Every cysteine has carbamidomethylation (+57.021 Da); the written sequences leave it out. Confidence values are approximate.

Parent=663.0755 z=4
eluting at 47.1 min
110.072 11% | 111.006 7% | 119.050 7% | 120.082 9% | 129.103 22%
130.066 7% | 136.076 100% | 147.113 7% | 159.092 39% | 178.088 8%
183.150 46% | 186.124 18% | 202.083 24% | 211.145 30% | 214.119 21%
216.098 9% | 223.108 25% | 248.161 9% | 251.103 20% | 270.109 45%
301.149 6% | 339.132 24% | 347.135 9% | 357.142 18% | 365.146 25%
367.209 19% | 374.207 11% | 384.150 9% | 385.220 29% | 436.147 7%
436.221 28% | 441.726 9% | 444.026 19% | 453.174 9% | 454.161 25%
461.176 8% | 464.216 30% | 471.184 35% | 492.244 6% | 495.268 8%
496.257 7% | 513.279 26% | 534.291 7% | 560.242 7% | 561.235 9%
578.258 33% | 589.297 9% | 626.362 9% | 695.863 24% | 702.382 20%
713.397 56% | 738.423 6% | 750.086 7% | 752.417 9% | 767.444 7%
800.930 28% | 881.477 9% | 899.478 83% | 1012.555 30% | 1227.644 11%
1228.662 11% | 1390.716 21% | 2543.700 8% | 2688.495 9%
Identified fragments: y1 +K = 147.113 | y2 +T = 248.161 | y3 +H = 385.220 | y4 +Q = 513.279 | y5 +I = 626.362 | y6 +S = 713.397 | y7 +W = 899.478 | y8 +I = 1012.555 | y10 +SQ = 1227.644 | y11 +Y = 1390.716 | y11(2+) = 695.863 | y13(2+) +PI = 800.930 | y13(3+) = 534.291 | b2 +YS = 251.103 | b3 +N = 365.146 | b4 +V = 464.216 | b5 +N = 578.258 | y1-H2O = 129.103 | y3-H2O = 367.209 | y4-H2O = 495.268 | y4-NH3 = 496.257 | y7-NH3(2+) = 441.726 | b3-H2O = 347.135 | b5-H2O = 560.242 | b5-NH3 = 561.235 | a2 = 223.108 | a4 = 436.221 | PI-CO internal = 183.150 | NV-CO internal = 186.124 | SN internal = 202.083 | PI internal = 211.145 | NV internal = 214.119 | SQ internal = 216.098 | PGD internal = 270.109 | SNV internal = 301.149 | PGDS internal = 357.142 | PIY internal = 374.207 | NPGD internal = 384.150 | PGDSN internal = 471.184 | IYSQ internal = 492.244 | PIYSQ internal = 589.297 | PIYSQI internal = 702.382 | immonium H = 110.072 | immonium Y = 136.076 | immonium W = 159.092
Leading candidate: YSNVNPGDSNPIYSQIWSIQHTK with an M+1 precursor
How sure: 0.90
Modifications: none
Elemental formula: C118H174N32O38
Calculated mass: 2647.2667 Da
Matched intensity: 84%
Cleavages seen: 15 of 22
From protein: Fc receptor-like protein 3 (FCRL3, Q96P31)
Residues: 650-672

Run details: Organism: Homo sapiens. Ions fragmented via HCD.